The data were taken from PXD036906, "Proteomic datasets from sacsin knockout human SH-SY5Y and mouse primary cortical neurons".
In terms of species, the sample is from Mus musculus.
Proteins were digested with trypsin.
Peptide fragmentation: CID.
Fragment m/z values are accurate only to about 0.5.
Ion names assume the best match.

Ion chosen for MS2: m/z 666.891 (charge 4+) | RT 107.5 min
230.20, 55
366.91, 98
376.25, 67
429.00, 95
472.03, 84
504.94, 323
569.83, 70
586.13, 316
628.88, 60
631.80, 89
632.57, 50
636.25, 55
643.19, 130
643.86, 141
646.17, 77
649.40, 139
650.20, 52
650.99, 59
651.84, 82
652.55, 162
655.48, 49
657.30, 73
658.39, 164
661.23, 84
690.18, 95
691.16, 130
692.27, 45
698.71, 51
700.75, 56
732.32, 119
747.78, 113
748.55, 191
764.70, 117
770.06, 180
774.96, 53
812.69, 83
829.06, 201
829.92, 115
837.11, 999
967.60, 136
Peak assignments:
504.94,y6 2+
586.13,b6 2+
829.06,b10 2+
643.86,b7 2+
732.32,y4
764.70,b9 2+
747.78,y10 2+
366.91,y4 2+
472.03,b4 2+
376.25,y1
774.96,y15 3+
Assignment: [TMT6plex]-LELK[TMT6plex]LDDIEEFESIRK[TMT6plex] (prob. 99%)
Chemical formula: C112[13C]12H205N24[15N]3O36
Calculated monoisotopic mass: 2663.5354 Da
Cleavages seen: 8 of 15
From protein: Anaphase-promoting complex subunit CDC26 (Cdc26, Q99JP4)
Organism: Mus musculus
Residues the ladder does not order: E2-K4, L5-D6, I8-E9, F11-E12, S13-R15